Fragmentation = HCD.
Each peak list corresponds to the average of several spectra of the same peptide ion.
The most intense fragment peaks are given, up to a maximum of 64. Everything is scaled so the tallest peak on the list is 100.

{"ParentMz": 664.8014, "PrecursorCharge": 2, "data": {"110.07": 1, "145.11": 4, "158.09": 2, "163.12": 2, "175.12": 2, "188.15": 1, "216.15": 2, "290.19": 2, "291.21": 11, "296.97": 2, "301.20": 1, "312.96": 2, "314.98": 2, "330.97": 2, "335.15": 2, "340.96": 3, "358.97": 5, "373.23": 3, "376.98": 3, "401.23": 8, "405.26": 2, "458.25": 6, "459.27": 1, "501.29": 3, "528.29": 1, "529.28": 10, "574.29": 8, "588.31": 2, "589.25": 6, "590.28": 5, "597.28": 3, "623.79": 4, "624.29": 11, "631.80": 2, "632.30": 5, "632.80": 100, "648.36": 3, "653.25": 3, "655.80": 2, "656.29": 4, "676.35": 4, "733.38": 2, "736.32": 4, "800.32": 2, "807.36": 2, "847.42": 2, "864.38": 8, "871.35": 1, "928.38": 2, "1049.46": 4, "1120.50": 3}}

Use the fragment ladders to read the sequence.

A precursor at m/z 664.8014 with charge 2+ means a neutral mass of 1327.588 Da.

y series, read from the C-terminus, starting from water plus a proton (19.018):
y1 175.12: +156.10 = R
y ion 335.15: +160.03 = possibly C + G
y ion 653.25: +318.10 = residues not identified by this step
y ion 800.32: +147.07 = F
y ion 871.35: +71.03 = A
y ion 928.38: +57.03 = G
Subtracting the last y ion from MH+: 400.22 = a mass that would fit Q + Q, after taking off the terminal +144.10

b series, read from the N-terminus, beginning at a proton (1.007):
b1 216.15: +215.14 = A with the terminal +144.10
b3 401.23: +185.08 = possibly A + N, or G + Q
b4 458.25: +57.02 = G
b5 529.28: +71.03 = A
b6 676.35: +147.07 = F
b7 733.38: +57.03 = G
b8 847.42: +114.04 = N
From the last b ion up to MH+ less water: 463.16 = residues not identified by this step

Given the precursor mass, the b ion at 847.42 and the y ion at 335.15 break bonds that are 147.03 apart: M(+15.99)

Partial sequence: [iTRAQ4plex]-A[185.08]GAFGNM[Oxidation][160.03]R.

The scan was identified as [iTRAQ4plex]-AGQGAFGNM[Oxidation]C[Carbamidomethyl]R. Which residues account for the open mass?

- GQ: calculated 185.080, observed 185.08
- C[Carbamidomethyl]: calculated 160.031, observed 160.03
Peptide mass: 1327.588 Da (calculated).

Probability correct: 99%
Identified fragments: 145.11 [tag ion]; 158.09 [y1-NH3]; 175.12 [y1]; 188.15 [a1]; 216.15 [b1]; 335.15 [y2]; 373.23 [a3]; 401.23 [b3]; 458.25 [b4]; 501.29 [a5]; 529.28 [b5]; 589.25 [y5-CH4SO]; 632.80 [precursor-CH4SO++]; 648.36 [a6]; 653.25 [y5]; 655.80 [precursor-H2O++]; 656.29 [precursor-NH3++]; 676.35 [b6]; 733.38 [b7]; 736.32 [y6-CH4SO]; 800.32 [y6]; 807.36 [y7-CH4SO]; 847.42 [b8]; 864.38 [y8-CH4SO]; 871.35 [y7]; 928.38 [y8]; 1049.46 [y10-CH4SO]